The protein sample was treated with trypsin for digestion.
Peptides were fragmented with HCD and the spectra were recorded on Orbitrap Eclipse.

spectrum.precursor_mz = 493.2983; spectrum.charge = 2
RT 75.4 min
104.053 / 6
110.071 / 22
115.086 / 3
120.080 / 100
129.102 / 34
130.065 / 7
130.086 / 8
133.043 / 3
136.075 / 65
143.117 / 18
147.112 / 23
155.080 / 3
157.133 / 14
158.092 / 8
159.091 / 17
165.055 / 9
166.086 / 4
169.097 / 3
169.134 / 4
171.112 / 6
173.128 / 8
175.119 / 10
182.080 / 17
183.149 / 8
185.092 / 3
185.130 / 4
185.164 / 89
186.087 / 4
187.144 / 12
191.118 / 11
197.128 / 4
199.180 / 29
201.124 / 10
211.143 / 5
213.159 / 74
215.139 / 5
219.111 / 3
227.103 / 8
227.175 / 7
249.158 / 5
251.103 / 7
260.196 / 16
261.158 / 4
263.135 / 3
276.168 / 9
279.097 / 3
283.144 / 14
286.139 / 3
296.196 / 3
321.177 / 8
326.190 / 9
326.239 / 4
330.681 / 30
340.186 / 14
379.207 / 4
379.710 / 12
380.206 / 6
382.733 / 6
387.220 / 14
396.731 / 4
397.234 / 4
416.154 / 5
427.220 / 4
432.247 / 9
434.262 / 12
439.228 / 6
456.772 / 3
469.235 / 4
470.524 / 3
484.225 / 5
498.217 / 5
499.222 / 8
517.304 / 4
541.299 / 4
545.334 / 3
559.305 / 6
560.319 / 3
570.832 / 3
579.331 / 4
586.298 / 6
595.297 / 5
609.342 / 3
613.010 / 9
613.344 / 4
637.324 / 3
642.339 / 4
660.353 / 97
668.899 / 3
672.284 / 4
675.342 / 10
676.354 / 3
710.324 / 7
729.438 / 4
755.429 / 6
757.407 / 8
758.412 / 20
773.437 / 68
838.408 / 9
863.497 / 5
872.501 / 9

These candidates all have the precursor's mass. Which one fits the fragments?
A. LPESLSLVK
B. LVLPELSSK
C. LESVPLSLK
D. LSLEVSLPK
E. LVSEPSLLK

B fits best. Number of matched b and y ions: 5 for A, 10 for B, 3 for C, 3 for D and 6 for E.

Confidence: 0.99
Identified fragments: 147.11 [y1]; 321.18 [y3]; 434.26 [y4]; 660.35 [y6]; 330.68 [y6(2+)]; 773.44 [y7]; 387.22 [y7(2+)]; 872.50 [y8]; 213.16 [b2]; 326.24 [b3]; 129.10 [y1-H2O]; 130.09 [y1-NH3]; 642.34 [y6-H2O]; 755.43 [y7-H2O]; 185.16 [a2]; 340.19 [internal LPE]; 427.22 [internal PELS]